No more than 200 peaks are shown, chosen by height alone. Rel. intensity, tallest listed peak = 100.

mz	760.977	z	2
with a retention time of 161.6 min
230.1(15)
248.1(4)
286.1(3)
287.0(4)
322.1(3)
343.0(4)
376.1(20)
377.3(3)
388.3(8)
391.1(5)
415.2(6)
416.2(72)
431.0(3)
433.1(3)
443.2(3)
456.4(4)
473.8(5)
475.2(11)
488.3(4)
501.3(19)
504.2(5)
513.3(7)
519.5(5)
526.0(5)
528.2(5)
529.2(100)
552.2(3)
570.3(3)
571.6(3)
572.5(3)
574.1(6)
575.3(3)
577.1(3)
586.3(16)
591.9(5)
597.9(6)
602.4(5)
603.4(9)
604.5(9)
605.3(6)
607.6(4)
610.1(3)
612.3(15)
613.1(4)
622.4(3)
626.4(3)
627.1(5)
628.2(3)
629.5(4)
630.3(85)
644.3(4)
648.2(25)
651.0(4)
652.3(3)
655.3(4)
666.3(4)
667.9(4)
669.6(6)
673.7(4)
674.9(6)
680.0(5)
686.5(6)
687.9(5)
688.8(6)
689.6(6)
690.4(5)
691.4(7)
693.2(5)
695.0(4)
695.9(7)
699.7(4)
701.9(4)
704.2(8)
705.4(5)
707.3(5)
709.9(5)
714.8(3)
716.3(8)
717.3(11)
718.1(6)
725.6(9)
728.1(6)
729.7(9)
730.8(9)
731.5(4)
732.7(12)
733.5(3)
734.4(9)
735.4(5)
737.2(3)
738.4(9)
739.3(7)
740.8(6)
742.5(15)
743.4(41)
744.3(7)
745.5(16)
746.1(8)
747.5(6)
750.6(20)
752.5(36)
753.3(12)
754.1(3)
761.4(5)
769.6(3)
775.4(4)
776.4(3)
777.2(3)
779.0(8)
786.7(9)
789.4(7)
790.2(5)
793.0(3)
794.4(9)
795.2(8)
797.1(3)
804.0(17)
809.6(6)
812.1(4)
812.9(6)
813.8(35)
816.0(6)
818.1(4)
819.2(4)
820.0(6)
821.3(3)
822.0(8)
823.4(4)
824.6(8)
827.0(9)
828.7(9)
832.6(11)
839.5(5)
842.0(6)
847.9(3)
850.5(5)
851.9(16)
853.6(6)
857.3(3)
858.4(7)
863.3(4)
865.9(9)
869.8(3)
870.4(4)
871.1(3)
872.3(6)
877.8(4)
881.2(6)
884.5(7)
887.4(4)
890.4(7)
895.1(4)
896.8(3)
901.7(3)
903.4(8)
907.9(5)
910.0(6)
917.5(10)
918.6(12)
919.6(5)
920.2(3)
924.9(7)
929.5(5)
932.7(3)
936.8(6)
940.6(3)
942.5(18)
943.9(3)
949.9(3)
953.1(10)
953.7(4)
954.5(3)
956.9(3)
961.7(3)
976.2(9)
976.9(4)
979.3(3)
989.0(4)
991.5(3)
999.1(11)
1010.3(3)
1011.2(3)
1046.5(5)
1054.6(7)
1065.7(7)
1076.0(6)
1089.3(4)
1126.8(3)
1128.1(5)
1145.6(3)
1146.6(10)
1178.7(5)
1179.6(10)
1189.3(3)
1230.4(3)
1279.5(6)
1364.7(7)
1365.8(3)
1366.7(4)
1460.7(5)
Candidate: (tmt)-LLFNLSEVK(tmt) (very likely)
Explained intensity: 7% | Observed mass: 1519.939 Da
Explained peaks: 376.1 -> y1, 475.2 -> y2, 918.6 -> y6, 603.4 -> b3, 717.3 -> b4, 917.5 -> b6, 1046.5 -> b7, 1145.6 -> b8, 586.3 -> y3-H2O or b3-NH3, 377.3 -> y1 iso1, 919.6 -> y6 iso1

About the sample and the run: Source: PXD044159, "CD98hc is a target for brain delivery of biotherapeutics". Origin (species): Homo sapiens. Digestion was done with trypsin. Fragment spectra were generated by CID and measured on Orbitrap Fusion. The fragment scans are low resolution (about ±0.5 m/z).